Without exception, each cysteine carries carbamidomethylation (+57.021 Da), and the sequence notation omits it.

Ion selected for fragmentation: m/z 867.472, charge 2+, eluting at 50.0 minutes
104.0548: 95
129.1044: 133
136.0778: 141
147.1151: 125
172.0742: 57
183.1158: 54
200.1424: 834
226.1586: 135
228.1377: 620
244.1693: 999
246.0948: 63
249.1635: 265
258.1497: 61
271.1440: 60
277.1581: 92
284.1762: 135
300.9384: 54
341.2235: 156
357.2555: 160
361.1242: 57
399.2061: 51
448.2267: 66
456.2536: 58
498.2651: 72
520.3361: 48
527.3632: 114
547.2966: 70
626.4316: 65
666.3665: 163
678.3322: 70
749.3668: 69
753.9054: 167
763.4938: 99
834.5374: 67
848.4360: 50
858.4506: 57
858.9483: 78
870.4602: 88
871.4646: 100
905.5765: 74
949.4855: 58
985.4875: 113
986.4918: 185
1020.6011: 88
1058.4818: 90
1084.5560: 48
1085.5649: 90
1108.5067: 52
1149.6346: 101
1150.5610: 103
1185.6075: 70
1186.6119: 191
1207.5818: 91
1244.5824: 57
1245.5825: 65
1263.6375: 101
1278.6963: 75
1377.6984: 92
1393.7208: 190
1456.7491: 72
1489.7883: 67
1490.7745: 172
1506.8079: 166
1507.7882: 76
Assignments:
* 129.10 = y1-H2O
* 147.12 = y1
* 200.14 = a2
* 226.16 = y2-H2O
* 228.14 = b2
* 244.17 = y2
* 341.22 = b3
* 357.26 = y3
* 456.25 = b4
* 527.36 = y5
* 626.43 = y6
* 753.91 = y14^2+
* 763.49 = y7
* 834.54 = y8
* 905.58 = y9
* 1020.60 = y10
* 1108.51 = b10
* 1149.63 = y11
* 1207.58 = b11
* 1278.70 = y12
* 1393.72 = y13
* 1489.79 = y14-NH3
* 1490.77 = b14
* 1506.81 = y14
Interpretation: NILDEEN[Deamidated]AAHVGIIPK [very high]
PTMs: deamidation on N7; Intensity explained: 58%; Cleavages seen: 13 of 15; Protein match: Pyruvate kinase (pyk, A0A1D2LXA8); Measured neutral mass: 1732.929 Da; Order not shown by the fragments: N1-I2, G12-I13

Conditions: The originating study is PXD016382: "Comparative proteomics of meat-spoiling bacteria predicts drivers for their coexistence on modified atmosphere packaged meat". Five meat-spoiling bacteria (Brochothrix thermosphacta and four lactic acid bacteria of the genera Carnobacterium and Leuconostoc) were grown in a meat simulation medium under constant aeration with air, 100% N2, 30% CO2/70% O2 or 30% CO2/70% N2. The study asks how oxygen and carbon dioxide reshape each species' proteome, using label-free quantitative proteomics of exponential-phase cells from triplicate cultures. Conditions of this sample: material: bacterial cells; medium: meat simulation medium; time: exponential growth phase. Proteolytic enzyme: trypsin. Setup: Q Exactive HF-X, HCD.